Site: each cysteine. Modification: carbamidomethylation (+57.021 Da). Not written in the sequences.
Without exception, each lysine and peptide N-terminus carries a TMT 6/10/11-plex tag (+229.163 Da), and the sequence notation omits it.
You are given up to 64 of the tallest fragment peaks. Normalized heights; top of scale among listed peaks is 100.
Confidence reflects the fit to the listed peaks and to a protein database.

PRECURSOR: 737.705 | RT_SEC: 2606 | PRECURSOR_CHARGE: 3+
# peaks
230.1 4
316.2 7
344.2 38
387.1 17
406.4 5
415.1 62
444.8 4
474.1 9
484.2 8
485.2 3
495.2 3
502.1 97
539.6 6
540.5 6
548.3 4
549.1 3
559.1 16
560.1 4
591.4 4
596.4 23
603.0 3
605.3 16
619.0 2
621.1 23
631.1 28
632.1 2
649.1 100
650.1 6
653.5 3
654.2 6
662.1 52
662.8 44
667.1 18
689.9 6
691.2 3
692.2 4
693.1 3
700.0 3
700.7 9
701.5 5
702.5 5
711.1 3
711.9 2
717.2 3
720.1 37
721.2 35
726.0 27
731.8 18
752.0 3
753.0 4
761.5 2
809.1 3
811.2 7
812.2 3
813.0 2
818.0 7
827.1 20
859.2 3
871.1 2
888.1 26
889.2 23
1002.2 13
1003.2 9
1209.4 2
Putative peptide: QHSQTPSTLNPTMPASER
Confidence: 90%
Bonds covered: 6 of 17
Measured neutral mass: 2210.093 Da
Order not fixed by the main ion series: Q1-H2, S3-T5, P6-L9, P11-T12, P14-R18
Peak annotations:
- 495.2: b2
- 502.1: y9²⁺
- 559.1: y5
- 560.1: y5+i
- 605.3: b9²⁺
- 662.1: b10²⁺
- 700.7: y13²⁺
- 731.8: prec-H2O³⁺
- 761.5: b12²⁺
- 811.2: b5
- 812.2: b5+i
- 827.1: b13²⁺
- 888.1: y8
- 1002.2: y9
- 1003.2: y9+i
- 1209.4: b9

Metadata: The sample was obtained from Mus musculus. Digestion: trypsin. Note that fragmentation was by CID. MS2 resolution: low (0.5 m/z tolerance).